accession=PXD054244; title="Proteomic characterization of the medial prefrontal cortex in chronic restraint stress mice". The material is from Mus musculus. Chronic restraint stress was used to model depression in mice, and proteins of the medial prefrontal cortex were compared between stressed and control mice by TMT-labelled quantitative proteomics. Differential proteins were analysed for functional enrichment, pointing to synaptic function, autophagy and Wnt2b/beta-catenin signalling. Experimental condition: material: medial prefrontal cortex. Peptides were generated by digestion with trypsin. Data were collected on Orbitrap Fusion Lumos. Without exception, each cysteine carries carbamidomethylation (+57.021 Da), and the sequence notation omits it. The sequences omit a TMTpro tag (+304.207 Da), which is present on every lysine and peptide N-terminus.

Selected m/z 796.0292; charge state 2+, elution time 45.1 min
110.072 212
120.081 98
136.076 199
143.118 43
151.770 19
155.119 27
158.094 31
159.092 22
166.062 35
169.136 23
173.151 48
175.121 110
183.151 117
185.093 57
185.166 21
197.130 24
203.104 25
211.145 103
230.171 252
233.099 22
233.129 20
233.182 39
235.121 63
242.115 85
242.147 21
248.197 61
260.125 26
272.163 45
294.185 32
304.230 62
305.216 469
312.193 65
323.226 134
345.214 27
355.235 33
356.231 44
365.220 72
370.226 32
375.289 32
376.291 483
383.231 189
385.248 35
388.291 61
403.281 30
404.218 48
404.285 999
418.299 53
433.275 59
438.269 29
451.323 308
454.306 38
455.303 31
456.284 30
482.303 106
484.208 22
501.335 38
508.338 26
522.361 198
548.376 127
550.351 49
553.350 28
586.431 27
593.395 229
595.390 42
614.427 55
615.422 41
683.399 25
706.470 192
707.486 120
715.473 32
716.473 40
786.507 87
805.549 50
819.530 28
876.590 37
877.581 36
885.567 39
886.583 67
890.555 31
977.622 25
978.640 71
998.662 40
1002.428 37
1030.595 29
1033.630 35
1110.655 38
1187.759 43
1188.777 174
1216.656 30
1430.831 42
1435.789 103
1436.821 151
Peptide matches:
#1 VPITAVIAAK | secure, 99%
Share of listed intensity explained: 50%
Backbone bonds with an ion: 9 of 9
Peak annotations:
ion	m/z
y1 +K	451.323
y2 +A	522.361
y3 +A	593.395
y4 +I	706.470
y5 +V	805.549
y5++	403.281
y6 +A	876.590
y7 +T	977.622
y9 +PI	1187.759
b1 +V	404.285
b2 +P	501.335
b3 +I	614.427
b4 +T	715.473
b5 +A	786.507
b6 +V	885.567
b7 +I	998.662
a1	376.291
a3	586.431
int TAV	272.163
int PIT-H2O	294.185
int PIT	312.193
int AVIA	355.235
int PITA	383.231
int ITAV	385.248
int PITAV	482.303
whole tag	305.216